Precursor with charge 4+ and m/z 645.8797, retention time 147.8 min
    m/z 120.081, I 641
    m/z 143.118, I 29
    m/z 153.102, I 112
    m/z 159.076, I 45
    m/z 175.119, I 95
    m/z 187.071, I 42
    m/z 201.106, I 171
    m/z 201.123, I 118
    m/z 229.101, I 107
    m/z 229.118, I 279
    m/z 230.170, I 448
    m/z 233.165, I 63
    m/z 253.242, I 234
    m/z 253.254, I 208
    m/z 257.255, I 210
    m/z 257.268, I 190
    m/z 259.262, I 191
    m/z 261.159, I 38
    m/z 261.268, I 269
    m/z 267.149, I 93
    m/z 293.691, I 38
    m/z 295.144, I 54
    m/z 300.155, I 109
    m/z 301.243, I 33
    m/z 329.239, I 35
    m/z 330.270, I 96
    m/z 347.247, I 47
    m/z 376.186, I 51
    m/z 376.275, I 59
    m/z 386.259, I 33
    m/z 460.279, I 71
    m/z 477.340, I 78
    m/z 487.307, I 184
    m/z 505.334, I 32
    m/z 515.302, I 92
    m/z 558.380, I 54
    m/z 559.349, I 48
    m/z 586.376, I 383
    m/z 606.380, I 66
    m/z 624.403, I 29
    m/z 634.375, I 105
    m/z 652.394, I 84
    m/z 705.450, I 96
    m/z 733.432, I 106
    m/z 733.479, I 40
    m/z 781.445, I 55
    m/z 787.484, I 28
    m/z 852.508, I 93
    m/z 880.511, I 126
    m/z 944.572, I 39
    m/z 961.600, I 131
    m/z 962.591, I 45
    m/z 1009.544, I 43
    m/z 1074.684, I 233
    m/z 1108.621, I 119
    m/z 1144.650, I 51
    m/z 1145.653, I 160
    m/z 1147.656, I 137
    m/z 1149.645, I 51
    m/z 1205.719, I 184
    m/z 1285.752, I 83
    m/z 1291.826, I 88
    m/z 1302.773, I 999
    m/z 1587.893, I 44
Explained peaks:
- 120.081: imm F
- 159.076: GT internal
- 175.119: y(1)
- 187.071: DA internal
- 201.106: PM-CO internal
- 201.123: a(2)
- 229.101: PM internal
- 229.118: b(2)
- 230.170: tag ion
- 233.165: FL-CO internal
- 261.159: FL internal
- 267.149: FF-CO internal
- 293.691: b(3)²⁺
- 295.144: FF internal
- 300.155: LDA internal
- 376.186: FLD internal
- 477.340: K[+229.1629]F-CO internal
- 487.307: EK[+229.1629] internal
- 505.334: K[+229.1629]F internal
- 558.380: a(3)
- 586.376: b(3)
- 634.375: EK[+229.1629]F internal
- 781.445: EK[+229.1629]FF internal
- 880.511: b(5)
- 944.572: y(7)-NH3
- 961.600: y(7)
- 1074.684: y(8)
- 1108.621: b(7)
- 1205.719: y(9)
- 1285.752: y(10)-NH3
- 1302.773: y(10)
- 1587.893: y(13)
Sequence: VEK[+229.1629]FFLDAVPMLGTK[+229.1629]ASLR
ID confidence: high
Formula: C114[13C]8H200N26[15N]2O30S
Mass error: -0.7 ppm
Bonds covered: 10 of 18
Protein match: Vitellogenin domain-containing protein (MGAL_10B076141, A0A8B6HLJ4)
Protein positions: 374-392
Taxon: Mytilus galloprovincialis
Neutral mass: 2579.490 Da
Stretches of unproven order: V1-E2, A8-V9, G13-L18

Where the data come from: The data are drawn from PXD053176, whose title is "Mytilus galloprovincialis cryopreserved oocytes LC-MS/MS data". The material is from Mytilus galloprovincialis. Sample details: material: oocytes; multiplexed conditions: seawater control, DMSO 1.5 M, ethylene glycol 1.5 M, each cryoprotectant with flash freezing or monitored slow freezing; fraction: 8. Peptides were produced with trypsin as the protease. The spectra were recorded on LTQ Orbitrap Elite.